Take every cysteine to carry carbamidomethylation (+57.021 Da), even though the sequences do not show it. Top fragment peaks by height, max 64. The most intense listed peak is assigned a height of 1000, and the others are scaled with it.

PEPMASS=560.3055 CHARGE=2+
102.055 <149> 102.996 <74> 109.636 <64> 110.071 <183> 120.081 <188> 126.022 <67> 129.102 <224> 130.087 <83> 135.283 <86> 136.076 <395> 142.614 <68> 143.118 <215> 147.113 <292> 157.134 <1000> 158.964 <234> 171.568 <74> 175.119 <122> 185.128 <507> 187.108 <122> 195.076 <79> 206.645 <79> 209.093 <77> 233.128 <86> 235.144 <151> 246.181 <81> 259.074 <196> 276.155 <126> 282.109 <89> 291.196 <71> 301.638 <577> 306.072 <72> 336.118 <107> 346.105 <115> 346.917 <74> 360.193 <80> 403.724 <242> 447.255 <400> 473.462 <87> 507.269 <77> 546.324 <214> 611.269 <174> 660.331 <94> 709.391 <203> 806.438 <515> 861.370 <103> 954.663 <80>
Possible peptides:
- AIEPYVSNVK: firm
Elemental formula: C51H82N12O16 | Calculated monoisotopic mass: 1118.5972 Da | Precursor error: -0.6 ppm | Matched intensity: 55% | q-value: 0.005 | Species: Xenopus laevis | Neutral mass: 1118.596 Da | Order not fixed by the main ion series: A1-I2, S7-N8
Matched peaks: 102.055 [imm. E] | 129.102 [y_1-H2O] | 130.087 [y_1-NH3] | 136.076 [imm. Y] | 147.113 [y_1] | 157.134 [a_2] | 185.128 [b_2] | 187.108 [int(VS)] | 246.181 [y_2] | 360.193 [int(PYV)] | 403.724 [y_7++] | 447.255 [y_4] | 546.324 [y_5] | 660.331 [int(PYVSNV)] | 709.391 [y_6] | 806.438 [y_7]

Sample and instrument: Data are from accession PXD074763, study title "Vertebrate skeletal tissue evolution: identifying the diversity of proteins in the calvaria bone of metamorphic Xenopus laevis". Sample source (organism): Xenopus laevis. The peptides result from digestion with trypsin. MS instrument: Q Exactive HF-X | fragmentation: HCD.